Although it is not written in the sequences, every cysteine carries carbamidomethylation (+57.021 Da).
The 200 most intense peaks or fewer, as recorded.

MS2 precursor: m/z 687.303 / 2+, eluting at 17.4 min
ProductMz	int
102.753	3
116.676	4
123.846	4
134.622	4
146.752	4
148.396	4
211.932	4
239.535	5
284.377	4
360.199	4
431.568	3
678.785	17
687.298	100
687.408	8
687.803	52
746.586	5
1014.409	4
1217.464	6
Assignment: SSHCQREEAGGR
Probability correct: 0.60
Other candidates: another sequence or form [0.40]
Neutral mass: 1372.591 Da
Ion assignments: y4 at 360.20 | b8 at 1014.41 | p-NH3²⁺ at 678.79 | p²⁺ at 687.30 | p²⁺+i at 687.80

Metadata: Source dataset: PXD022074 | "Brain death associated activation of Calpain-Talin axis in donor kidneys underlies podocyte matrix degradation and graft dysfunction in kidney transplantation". Sample origin: Homo sapiens. Recorded for this sample: run type: fraction series; material: kidney cortex biopsy, pooled; fraction: gel slice 08. The proteins underwent trypsin digestion. Spectrometer: Q Exactive HF.